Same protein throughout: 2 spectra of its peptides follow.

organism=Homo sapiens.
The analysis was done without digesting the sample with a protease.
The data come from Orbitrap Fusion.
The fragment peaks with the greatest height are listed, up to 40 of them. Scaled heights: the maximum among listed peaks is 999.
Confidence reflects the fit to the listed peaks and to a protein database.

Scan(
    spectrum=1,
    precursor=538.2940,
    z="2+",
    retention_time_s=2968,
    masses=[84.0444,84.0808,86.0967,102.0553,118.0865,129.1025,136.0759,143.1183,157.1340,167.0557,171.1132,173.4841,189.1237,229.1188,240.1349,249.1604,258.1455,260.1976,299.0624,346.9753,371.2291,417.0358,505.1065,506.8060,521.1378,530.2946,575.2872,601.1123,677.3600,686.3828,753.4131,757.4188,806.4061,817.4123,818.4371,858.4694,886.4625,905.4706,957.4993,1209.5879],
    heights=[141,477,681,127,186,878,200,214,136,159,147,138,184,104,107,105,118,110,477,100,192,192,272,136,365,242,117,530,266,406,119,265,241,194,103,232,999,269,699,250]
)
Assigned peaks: 84.0444 -> imm E-H2O, 84.0808 -> imm K-NH3, 86.0967 -> imm L/I, 102.0553 -> imm E, 143.1183 -> a2, 171.1132 -> b2, 240.1349 -> y3-H2O, 258.1455 -> y3, 530.2946 -> y6, 677.3600 -> y7, 806.4061 -> y8, 818.4371 -> b8, 905.4706 -> y9
Assignment: GIVEFSGKPAA
Est. probability: 99%

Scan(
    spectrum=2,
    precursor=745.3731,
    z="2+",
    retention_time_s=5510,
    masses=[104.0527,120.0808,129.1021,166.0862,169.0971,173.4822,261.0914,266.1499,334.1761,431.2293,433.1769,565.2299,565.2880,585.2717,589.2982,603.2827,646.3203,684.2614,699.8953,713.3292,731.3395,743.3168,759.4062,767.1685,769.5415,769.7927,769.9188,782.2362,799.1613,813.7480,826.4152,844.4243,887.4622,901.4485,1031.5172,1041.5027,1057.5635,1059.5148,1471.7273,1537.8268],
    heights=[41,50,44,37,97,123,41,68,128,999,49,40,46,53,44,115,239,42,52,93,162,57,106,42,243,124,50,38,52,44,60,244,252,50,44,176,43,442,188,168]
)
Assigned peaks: 104.0527 -> imm M, 120.0808 -> imm F, 166.0862 -> y1, 169.0971 -> PA internal, 261.0914 -> ME internal, 266.1499 -> PPA internal, 334.1761 -> y3, 431.2293 -> y4, 433.1769 -> b4, 585.2717 -> b6-H2O, 589.2982 -> y6, 603.2827 -> b6, 646.3203 -> y7, 713.3292 -> b8-H2O, 731.3395 -> b8, 759.4062 -> y8, 826.4152 -> b9-H2O, 844.4243 -> b9, 887.4622 -> y10, 901.4485 -> b10, 1031.5172 -> a12, 1041.5027 -> b12-H2O, 1057.5635 -> y12, 1059.5148 -> b12
Assignment: ATMEGIGAIGGTPPAF
Est. probability: 99%

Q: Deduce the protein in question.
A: Non-POU domain-containing octamer-binding protein (NONO, Q15233).

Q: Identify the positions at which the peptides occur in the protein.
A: GIVEFSGKPAA (191-201), ATMEGIGAIGGTPPAF (439-454).

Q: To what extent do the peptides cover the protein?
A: 27 of 471 residues, which is 6%.